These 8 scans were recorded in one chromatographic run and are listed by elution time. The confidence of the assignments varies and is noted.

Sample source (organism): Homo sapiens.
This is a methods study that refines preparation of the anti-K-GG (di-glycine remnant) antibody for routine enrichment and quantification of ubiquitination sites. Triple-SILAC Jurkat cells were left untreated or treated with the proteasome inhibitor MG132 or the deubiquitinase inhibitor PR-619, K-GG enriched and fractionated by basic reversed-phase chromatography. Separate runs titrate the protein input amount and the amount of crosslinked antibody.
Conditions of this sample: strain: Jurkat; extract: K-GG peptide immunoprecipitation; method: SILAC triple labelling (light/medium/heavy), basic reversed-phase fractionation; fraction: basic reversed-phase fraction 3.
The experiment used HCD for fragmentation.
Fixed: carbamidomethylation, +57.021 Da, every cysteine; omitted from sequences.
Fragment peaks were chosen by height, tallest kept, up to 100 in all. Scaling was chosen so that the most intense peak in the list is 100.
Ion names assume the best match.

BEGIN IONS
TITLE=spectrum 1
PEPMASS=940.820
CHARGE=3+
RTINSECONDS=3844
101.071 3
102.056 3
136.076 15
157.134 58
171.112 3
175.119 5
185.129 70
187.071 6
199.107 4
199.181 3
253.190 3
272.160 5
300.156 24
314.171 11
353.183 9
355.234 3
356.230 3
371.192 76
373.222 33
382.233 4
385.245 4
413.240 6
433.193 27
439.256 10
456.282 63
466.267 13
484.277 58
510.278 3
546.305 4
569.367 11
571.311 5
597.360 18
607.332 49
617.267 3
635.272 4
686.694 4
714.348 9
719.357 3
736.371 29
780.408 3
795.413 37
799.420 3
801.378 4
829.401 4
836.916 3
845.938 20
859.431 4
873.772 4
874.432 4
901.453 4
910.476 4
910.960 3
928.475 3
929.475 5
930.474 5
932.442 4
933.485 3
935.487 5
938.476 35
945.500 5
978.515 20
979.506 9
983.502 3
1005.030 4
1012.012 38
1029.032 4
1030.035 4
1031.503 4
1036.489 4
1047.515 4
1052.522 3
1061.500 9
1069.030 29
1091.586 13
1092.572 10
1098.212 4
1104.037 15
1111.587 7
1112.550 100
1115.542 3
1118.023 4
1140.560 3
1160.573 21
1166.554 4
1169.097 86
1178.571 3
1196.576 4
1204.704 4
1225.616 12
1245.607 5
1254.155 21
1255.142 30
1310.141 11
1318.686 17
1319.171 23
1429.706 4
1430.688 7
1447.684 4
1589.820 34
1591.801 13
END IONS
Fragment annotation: 101.071 imm(Q), 102.056 imm(E), 157.134 a2, 171.112 internal GI, 185.129 b2, 187.071 internal EG, 199.107 internal TP, 300.156 internal LEG, 314.171 b3, 353.183 b4-H2O, 371.192 b4, 413.240 internal LEGI, 456.282 a5, 466.267 b5-H2O, 484.277 b5, 569.367 a6, 597.360 b6, 795.413 y13++, 845.938 y14++, 901.453 y15-NH3++, 928.475 b9-NH3, 929.475 y16-H2O++, 938.476 y16++, 945.500 b9, 1012.012 y17++, 1069.030 y18++, 1104.037 y19-NH3++, 1112.550 y19++, 1160.573 y20-NH3++, 1169.097 y20++, 1254.155 y22++, 1310.141 y23-NH3++, 1318.686 y23++, 1589.820 y13
Peptide call: ALEGIISNFGQTPCQ(deam)LLKEPHPTRL
How sure: moderate
Other candidates: ALEGIISNFGQTPCQLLKEPHPTR(cit)L (very low)
Localization is not certain.

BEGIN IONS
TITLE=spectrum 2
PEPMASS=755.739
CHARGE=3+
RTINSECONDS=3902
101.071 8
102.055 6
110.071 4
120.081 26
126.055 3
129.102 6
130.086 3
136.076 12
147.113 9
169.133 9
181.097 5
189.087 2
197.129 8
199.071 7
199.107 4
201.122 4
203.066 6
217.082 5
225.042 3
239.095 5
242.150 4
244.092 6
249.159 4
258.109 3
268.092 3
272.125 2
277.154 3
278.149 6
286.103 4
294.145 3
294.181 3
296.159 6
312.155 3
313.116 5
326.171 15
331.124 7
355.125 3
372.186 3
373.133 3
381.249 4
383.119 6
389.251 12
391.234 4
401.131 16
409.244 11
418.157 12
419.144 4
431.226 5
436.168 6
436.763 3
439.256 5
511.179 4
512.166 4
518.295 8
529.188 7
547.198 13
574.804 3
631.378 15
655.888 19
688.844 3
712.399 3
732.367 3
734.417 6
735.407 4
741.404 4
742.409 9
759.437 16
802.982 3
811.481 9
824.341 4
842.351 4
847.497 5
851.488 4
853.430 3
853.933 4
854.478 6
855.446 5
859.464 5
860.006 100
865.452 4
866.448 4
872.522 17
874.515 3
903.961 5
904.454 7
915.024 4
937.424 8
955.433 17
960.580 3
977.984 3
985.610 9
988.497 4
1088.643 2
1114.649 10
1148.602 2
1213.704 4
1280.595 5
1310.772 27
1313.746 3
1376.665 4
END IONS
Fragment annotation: 101.071 imm(Q), 102.055 a1, 189.087 a2, 199.071 b2-H2O, 217.082 b2, 278.149 internal PPT-H2O, 286.103 b3-H2O, 296.159 internal PPT, 326.171 internal PVE, 331.124 internal SDQ, 401.131 b4-H2O, 409.244 internal PPTI, 418.157 internal SSDQ, 419.144 b4, 439.256 internal IPVE, 529.188 b5-H2O, 547.198 b5, 655.888 y11++, 802.982 y14-NH3++, 811.481 y14++, 824.341 b8-H2O, 842.351 b8, 860.006 y15++, 937.424 b9-H2O, 955.433 b9, 985.610 y8, 1280.595 b12, 1310.772 y11, 1376.665 b13-NH3
Peptide call: ESSDQPPTIPVEILQ(deam)LEKKL
How sure: high

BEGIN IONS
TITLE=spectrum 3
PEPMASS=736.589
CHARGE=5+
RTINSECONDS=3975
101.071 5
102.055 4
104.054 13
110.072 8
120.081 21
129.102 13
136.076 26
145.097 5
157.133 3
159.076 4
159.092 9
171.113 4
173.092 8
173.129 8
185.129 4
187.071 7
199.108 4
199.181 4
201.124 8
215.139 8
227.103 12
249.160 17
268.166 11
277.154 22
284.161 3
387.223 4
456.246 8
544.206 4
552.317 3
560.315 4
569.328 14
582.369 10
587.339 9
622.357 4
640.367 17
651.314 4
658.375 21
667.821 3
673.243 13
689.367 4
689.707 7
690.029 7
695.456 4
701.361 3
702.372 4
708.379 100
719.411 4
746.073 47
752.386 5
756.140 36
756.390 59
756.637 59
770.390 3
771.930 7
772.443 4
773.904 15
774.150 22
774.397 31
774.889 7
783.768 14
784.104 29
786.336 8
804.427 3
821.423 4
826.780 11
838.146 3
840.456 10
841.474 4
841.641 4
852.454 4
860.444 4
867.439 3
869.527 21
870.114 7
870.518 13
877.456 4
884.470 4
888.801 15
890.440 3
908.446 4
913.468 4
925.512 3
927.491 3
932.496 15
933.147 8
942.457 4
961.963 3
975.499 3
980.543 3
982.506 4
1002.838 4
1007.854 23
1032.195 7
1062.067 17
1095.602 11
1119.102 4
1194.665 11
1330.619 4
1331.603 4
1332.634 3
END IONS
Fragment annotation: 102.055 imm(E), 104.054 imm(M), 110.072 imm(H), 145.097 a2, 173.092 b2, 268.166 b3-H2O, 387.223 b4, 456.246 b5-H2O, 544.206 internal PEMGE, 569.328 b6-H2O, 587.339 b6, 640.367 b7-H2O, 658.375 b7, 673.243 internal PEMGEE, 689.367 y19+++, 689.707 y19+++ M+1, 708.379 y20+++, 719.411 y13-H2O++, 746.073 y21+++, 771.930 y14++, 783.768 y22+++, 784.104 y22+++ M+1, 826.780 y23+++, 840.456 y15++, 884.470 b9, 888.801 y25+++, 925.512 y17++, 932.496 y26+++, 975.499 y27+++, 1007.854 y28+++, 1062.067 y20++, 1330.619 b13
Peptide call: ATLTSLAPEMGEELLGSEGIHSSKEKPLVAVN(deam)TRL
How sure: moderate
Other candidates: ATLTSLAPEMGEELLGSEGIHSSKEKPLVAVNTR(cit)L (very low)
Localization is not certain.

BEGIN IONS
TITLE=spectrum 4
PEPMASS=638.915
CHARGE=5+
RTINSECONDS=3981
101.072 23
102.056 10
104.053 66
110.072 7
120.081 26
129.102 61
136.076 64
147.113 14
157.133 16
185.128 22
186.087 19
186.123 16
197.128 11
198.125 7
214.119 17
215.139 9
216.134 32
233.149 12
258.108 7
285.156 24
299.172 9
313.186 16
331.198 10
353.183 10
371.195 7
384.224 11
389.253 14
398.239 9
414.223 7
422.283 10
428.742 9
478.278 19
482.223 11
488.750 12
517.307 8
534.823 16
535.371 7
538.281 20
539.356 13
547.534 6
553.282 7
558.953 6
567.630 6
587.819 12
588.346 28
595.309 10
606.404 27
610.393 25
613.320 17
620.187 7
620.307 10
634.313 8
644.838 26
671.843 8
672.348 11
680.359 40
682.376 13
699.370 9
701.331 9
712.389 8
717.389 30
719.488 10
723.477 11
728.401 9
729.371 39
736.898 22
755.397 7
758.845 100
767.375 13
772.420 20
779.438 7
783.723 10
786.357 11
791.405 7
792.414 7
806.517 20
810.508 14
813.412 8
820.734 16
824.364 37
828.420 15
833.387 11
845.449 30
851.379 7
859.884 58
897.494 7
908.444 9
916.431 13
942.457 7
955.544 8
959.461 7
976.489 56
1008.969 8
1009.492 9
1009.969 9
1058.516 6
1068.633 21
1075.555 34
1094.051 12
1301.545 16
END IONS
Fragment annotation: 101.072 imm(Q), 102.056 imm(E), 104.053 imm(M), 198.125 b2-H2O, 216.134 b2, 285.156 internal ANV, 299.172 internal LAN, 313.186 b3, 384.224 internal ANVV, 398.239 internal LANV, 587.819 y10++, 644.838 y11++, 671.843 y12-NH3++, 672.348 y12-NH3++ M+1, 680.359 y12++, 682.376 internal PDKDLL, 701.331 b12++, 728.401 y13-NH3++, 736.898 y13++, 758.845 b13++, 772.420 y14++, 824.364 b14++, 851.379 b15-NH3++, 859.884 b15++, 897.494 b8, 916.431 b16++, 1008.969 b18++, 1058.516 b19++
Peptide call: SKPDKDLLMEEDDMALANVVMQ(deam)EAQKKL
How sure: low
Other candidates: SKPDKDLLMEEDDMALANVVMQEAQ(deam)KKL (very low)
Localization is not certain.

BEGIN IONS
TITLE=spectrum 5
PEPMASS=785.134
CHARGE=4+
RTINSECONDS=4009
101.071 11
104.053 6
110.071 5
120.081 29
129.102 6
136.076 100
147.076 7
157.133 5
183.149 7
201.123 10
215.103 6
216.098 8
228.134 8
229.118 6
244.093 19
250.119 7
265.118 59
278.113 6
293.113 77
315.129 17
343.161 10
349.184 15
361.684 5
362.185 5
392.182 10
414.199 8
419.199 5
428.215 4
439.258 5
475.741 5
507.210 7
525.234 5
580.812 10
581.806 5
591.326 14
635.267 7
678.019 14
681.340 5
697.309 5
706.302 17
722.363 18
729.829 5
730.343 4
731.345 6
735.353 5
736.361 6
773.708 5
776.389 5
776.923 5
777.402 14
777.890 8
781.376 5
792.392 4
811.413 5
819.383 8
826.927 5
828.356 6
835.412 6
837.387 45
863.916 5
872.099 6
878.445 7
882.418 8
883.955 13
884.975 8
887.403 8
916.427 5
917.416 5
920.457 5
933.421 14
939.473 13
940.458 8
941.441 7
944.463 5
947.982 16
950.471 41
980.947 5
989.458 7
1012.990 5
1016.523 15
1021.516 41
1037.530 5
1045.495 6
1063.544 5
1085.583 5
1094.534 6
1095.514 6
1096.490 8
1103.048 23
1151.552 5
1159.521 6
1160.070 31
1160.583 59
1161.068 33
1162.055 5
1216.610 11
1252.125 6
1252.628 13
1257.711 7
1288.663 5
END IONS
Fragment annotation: 101.071 imm(Q), 104.053 imm(M), 110.071 imm(H), 120.081 imm(F), 136.076 imm(Y), 201.123 internal EV-CO, 215.103 internal VD, 216.098 internal DQ-CO, 228.134 internal LN, 229.118 internal EV, 244.093 internal DQ, 265.118 a2, 278.113 internal NY, 293.113 b2, 315.129 internal DQA, 343.161 internal VDQ, 392.182 b3, 507.210 b4, 635.267 b5, 681.340 y17+++, 706.302 b6, 773.708 y19+++, 777.402 y13++, 811.413 y20+++, 819.383 b7, 826.927 y14++, 883.955 y15++, 916.427 b15-H2O++, 933.421 b8, 939.473 y16-NH3++, 947.982 y16++, 980.947 b16-H2O++, 1012.990 y17-NH3++, 1021.516 y17++, 1094.534 y18-NH3++, 1096.490 b9, 1103.048 y18++, 1151.552 b19++, 1160.070 y19++, 1216.610 y20++, 1252.125 y21++, 1252.628 y21++ M+1, 1288.663 y11
Peptide call: YEVDQALNYFQNVHQQ(deam)PLLDMKSSRI
How sure: low
Other candidates: YEVDQALNYFQNVHQ(deam)QPLLDMKSSRI (very low)
Localization is not certain.

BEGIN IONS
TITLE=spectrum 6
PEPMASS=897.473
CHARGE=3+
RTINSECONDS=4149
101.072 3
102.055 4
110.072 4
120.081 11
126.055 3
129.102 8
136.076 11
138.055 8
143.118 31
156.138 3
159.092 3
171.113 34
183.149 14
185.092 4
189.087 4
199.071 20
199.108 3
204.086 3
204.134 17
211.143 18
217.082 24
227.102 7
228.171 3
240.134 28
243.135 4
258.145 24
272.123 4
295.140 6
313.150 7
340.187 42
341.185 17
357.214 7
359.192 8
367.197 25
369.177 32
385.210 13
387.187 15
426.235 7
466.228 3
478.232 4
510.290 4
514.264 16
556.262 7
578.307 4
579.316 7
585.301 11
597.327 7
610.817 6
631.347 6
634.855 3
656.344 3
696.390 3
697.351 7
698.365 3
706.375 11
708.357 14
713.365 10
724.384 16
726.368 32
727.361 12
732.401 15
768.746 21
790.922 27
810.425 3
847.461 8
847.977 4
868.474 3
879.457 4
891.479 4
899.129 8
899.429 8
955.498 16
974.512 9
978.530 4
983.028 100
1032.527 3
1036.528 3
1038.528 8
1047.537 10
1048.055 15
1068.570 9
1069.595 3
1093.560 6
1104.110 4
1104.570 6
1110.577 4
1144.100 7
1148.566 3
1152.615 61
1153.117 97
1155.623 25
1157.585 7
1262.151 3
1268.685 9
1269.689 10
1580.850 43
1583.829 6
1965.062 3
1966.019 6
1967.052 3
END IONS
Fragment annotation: 101.072 imm(Q), 102.055 imm(E), 120.081 imm(F), 136.076 imm(Y), 143.118 a2, 171.113 b2, 183.149 internal PL-CO, 185.092 internal PS, 189.087 internal SE-CO, 199.071 internal SE-H2O, 199.108 internal EP-CO, 211.143 internal PL, 217.082 internal SE, 227.102 internal EP, 240.134 b3-H2O, 243.135 internal LE, 258.145 b3, 272.123 internal PSS, 295.140 internal PSQ-H2O, 313.150 internal PSQ, 340.187 internal EPL, 341.185 y6-NH3++, 359.192 a4, 369.177 b4-H2O, 385.210 internal PSSL, 387.187 b4, 426.235 internal LPSQ, 466.228 b5-H2O, 579.316 b6-H2O, 597.327 b6, 634.855 y11++, 698.365 a7, 708.357 b7-H2O, 726.368 b7, 891.479 precursor-H2O+++, 974.512 y18-NH3++, 983.028 y18++, 1032.527 b20++, 1104.110 y20++, 1110.577 b11, 1144.100 y21-NH3++, 1152.615 y21++, 1153.117 y21++ M+1, 1155.623 y10, 1580.850 y14, 1965.062 y18
Peptide call: GLSEPLEPSSLPSQLSIKQ(deam)AFYGKL
How sure: high

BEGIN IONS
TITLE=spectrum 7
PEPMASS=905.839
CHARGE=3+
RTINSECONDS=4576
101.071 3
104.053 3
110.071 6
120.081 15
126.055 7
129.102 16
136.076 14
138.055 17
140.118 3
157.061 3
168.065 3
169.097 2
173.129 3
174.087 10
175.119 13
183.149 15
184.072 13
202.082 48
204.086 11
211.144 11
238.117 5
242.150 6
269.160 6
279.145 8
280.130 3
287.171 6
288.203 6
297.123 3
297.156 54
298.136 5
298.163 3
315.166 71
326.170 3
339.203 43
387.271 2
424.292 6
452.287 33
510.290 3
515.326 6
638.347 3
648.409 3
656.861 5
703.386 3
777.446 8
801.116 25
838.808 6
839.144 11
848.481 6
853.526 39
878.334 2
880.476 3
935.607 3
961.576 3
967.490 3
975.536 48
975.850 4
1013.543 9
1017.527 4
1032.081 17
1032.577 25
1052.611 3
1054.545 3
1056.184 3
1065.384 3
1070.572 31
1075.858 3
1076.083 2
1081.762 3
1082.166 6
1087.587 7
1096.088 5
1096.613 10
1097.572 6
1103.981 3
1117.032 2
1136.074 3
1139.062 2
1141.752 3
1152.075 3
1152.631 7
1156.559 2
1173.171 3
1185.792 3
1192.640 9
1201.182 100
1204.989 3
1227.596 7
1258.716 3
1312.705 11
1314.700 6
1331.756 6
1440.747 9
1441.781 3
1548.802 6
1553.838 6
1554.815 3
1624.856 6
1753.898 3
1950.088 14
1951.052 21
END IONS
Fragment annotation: 101.071 imm(Q), 174.087 a2, 183.149 internal IP-CO, 184.072 b2-H2O, 202.082 b2, 211.144 internal IP, 242.150 internal LQ, 287.171 a3, 288.203 y2, 297.156 b3-H2O, 298.136 b3-NH3, 315.166 b3, 326.170 internal PVE, 339.203 internal PLQ, 452.287 internal IPLQ, 510.290 internal PVEAL, 638.347 internal PVEALQ, 648.409 internal PLQLPV, 777.446 y13++, 853.526 y7-NH3, 975.536 y17++, 1032.081 y18++, 1032.577 y18++ M+1, 1201.182 y21++, 1258.716 b12-NH3, 1950.088 y17
Peptide call: NSIPLQLPVEALQKGCPQLQ(deam)VLRL
How sure: very low
Other candidates: NSIPLQLPVEALQKGCPQ(deam)LQVLRL (very low); NSIPLQLPVEALQ(deam)KGCPQLQVLRL (very low)
Localization is not certain.

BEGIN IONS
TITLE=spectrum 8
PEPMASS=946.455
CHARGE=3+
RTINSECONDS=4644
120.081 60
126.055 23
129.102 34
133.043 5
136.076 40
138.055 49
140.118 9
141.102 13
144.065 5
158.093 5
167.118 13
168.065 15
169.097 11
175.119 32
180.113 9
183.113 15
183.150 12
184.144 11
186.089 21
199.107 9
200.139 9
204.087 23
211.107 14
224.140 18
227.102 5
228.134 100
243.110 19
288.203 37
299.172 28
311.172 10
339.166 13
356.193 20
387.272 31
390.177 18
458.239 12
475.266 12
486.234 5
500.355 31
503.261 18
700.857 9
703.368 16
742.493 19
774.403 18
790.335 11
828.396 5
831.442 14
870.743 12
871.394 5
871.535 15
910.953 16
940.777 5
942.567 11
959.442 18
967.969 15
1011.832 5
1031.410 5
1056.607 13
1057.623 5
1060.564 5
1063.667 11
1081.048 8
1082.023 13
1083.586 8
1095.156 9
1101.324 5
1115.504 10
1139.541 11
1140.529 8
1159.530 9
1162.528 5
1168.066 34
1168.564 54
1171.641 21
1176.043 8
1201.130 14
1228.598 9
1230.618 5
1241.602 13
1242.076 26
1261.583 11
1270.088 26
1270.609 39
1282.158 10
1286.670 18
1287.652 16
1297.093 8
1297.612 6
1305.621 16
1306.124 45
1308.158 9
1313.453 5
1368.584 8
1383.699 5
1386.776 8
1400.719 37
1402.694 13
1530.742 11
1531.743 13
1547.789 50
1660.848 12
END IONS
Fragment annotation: 120.081 imm(F), 133.043 imm(C(cam)), 200.139 a2, 211.107 b2-NH3, 228.134 b2, 288.203 y2, 299.172 b3, 339.166 b4-NH3, 356.193 b4, 390.177 internal NAGF, 475.266 a5, 486.234 b5-NH3, 500.355 y4, 503.261 b5, 700.857 y12++, 774.403 y13++, 790.335 b8, 910.953 y15++, 940.777 precursor-NH3+++, 967.969 y16++, 1082.023 y18++, 1139.541 y19++, 1159.530 y20-NH3++, 1168.066 y20++, 1168.564 y20++ M+1, 1171.641 y10, 1241.602 y21++, 1261.583 y22-NH3++, 1270.088 y22++, 1286.670 y11, 1297.093 y23-NH3++, 1305.621 y23++, 1306.124 y23++ M+1, 1383.699 y12-NH3, 1400.719 y12, 1530.742 y13-NH3, 1531.743 y13-NH3 M+1, 1547.789 y13
Peptide call: INAGFGDDLNCIFNDDN(deam)AEKLVLRI
How sure: moderate
Other candidates: INAGFGDDLNCIFN(deam)DDNAEKLVLRI (very low)
Localization is not certain.